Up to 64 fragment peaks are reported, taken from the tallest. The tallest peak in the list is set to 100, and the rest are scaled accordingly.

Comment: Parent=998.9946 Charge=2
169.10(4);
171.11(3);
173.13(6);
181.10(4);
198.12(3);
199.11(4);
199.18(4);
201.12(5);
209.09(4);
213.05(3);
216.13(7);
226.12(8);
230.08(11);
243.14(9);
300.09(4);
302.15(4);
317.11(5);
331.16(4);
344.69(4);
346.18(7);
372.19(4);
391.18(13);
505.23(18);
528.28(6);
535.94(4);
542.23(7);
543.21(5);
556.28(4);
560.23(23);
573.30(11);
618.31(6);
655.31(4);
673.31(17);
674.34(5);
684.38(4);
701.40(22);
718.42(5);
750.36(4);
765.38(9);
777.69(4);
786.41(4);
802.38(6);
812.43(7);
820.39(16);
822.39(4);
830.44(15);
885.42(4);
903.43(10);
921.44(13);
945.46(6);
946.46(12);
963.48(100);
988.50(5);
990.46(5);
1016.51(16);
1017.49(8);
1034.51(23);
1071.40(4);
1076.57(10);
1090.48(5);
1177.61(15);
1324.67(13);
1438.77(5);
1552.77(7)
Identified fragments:
963.48: y8
1034.51: b9
560.23: b5
701.40: internal PTFLNK
505.23: y4
673.31: b6
1016.51: b9-H2O
820.39: b7
1177.61: y10
921.44: b8
1324.67: y11
391.18: y3
946.46: y8-NH3
230.08: b2
573.30: internal PTFLN
903.43: b8-H2O
1076.57: y9
765.38: y6
243.14: internal NK
1017.49: b9-NH3
216.13: internal SK
542.23: b5-H2O
346.18: internal PTF
1552.77: y13
945.46: y8-H2O
618.31: y5
802.38: b7-H2O
543.21: b5-NH3
317.11: b3
372.19: internal NKE
331.16: internal DSK
300.09: b3-NH3
181.10: internal PT-H2O
199.11: internal PT
655.31: b6-H2O
198.12: internal SK-H2O
213.05: b2-NH3
171.11: internal PT-CO
Suggested sequence: NDSKDLFTIPTFLNKED (99%)
Modified residues: none
Elemental formula: C89H137N21O31
Precursor mass error: -2.1 ppm
Share of listed intensity explained: 77%
Backbone bonds with an ion: 12 of 16
Taxon: Pseudoramibacter alactolyticus
Order not shown by the fragments: N1-D2, P10-T11, K15-D17

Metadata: The study's record names Anaerostipes caccae and Pseudoramibacter alactolyticus. Recorded for this sample: material: cells; time: mid-exponential phase. Enzyme: trypsin. MS instrument: Q Exactive | fragmentation: HCD.